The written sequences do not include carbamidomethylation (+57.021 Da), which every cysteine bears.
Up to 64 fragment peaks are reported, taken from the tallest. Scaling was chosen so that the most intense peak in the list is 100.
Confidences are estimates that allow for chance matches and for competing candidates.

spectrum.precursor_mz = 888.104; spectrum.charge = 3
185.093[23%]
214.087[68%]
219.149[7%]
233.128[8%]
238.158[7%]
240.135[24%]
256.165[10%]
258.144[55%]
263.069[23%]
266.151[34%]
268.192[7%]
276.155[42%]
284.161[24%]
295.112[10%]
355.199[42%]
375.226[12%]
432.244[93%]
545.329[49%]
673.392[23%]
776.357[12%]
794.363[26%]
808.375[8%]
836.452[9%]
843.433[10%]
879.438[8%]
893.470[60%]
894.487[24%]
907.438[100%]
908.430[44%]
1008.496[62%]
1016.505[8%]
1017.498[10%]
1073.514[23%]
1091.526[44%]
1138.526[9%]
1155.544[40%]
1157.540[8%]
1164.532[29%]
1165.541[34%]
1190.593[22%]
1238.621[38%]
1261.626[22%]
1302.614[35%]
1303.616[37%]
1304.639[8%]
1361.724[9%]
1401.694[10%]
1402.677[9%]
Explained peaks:
- 276.155: y2+
- 375.226: y3+
- 432.244: y4+
- 545.329: y5+
- 673.392: y6+
- 836.452: y7+
- 893.470: y8+
- 1008.496: y9+
- 1155.544: y10+
- 1302.614: y11+
- 1401.694: y12+
- 258.144: b3+
- 794.363: b8+
- 907.438: b9+
- 1091.526: b11+
- 1190.593: b12+
- 1261.626: b13+
- 1138.526: y10-NH3+
- 240.135: b3-H2O+
- 1073.514: b11-H2O+
- 879.438: a9+
- 185.093: internal-PS
- 263.069: internal-M[Oxidation]D
- 266.151: internal-PSV-H2O
- 284.161: internal-PSV
- 295.112: internal-FM[Oxidation]
- 355.199: internal-PSVA
- 1303.616: y11+ 13C
Proposed peptide: VGTFGGM[Oxidation]QIPSVAVFM[Oxidation]DGYQLGVEK
Confidence in the match: very high
Cleavages seen: 16 of 24 | Precursor neutral mass: 2661.290 Da | Stretches of unproven order: V1-T3, F4-Q8, P10-S11, E24-K25

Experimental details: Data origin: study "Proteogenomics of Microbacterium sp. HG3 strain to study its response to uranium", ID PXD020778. The sample under study is from Microbacterium sp. Experimental condition: strain: HG3. Peptides were produced with trypsin as the protease. Acquired on Q Exactive HF.